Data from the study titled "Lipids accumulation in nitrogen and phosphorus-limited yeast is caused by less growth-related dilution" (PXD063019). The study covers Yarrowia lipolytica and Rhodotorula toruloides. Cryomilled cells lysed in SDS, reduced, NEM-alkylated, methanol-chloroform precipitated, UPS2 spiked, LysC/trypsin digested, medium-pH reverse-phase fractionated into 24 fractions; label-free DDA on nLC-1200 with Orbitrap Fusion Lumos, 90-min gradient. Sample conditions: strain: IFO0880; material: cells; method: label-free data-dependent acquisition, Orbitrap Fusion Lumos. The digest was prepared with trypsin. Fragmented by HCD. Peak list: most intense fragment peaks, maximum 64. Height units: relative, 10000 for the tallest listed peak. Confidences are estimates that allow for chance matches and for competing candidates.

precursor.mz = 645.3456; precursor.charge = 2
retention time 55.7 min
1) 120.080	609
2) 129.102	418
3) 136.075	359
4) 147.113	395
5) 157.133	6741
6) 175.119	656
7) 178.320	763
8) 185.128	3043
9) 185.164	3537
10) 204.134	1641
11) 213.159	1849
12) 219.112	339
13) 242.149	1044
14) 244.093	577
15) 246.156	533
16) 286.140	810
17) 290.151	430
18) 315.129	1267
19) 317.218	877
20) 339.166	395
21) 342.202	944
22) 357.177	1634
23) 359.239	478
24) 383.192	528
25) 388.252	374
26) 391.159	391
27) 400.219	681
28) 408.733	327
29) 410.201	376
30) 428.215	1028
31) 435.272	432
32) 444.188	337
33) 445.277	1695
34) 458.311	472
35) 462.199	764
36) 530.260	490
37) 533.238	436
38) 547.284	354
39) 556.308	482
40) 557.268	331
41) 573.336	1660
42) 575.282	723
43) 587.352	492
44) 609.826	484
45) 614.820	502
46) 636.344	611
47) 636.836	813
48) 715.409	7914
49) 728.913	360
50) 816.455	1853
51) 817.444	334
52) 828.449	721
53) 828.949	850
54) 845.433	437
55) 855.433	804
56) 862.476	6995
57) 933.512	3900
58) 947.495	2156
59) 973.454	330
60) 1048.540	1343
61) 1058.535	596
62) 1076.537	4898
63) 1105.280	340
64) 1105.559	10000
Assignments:
m/z 147.11: y1 +K
m/z 204.13: y2 +G
m/z 317.22: y3 +L
m/z 388.25: y4 +A
m/z 445.28: y5 +G
m/z 573.34: y6 +Q
m/z 715.41: y8 +AA
m/z 862.48: y9 +F
m/z 933.51: y10 +A
m/z 1048.54: y11 +D
m/z 1105.56: y12 +G
m/z 609.83: y13^2 +L
m/z 185.13: b2 +AL
m/z 242.15: b3 +G
m/z 357.18: b4 +D
m/z 428.22: b5 +A
m/z 575.28: b6 +F
m/z 129.10: y1-H2O
m/z 556.31: y6-NH3
m/z 339.17: b4-H2O
m/z 410.20: b5-H2O
m/z 557.27: b6-H2O
m/z 157.13: a2
m/z 400.22: a5
m/z 547.28: a6
m/z 636.34: p-H2O^2
m/z 636.84: p-NH3^2
m/z 219.11: int. AF
m/z 244.09: int. GDA
m/z 286.14: int. LGD
m/z 290.15: int. AFA
m/z 391.16: int. GDAF
m/z 120.08: imm F
Call: ALGDAFAAQGALGK
Conf.: 99%
Other possibilities: n/a
Mods: none
Formula: C57H92N16O18
Monoisotopic mass: 1288.6776 Da
Precursor mass error: -0.7 ppm
Bonds covered: 12 of 13
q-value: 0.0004
Stretches of unproven order: none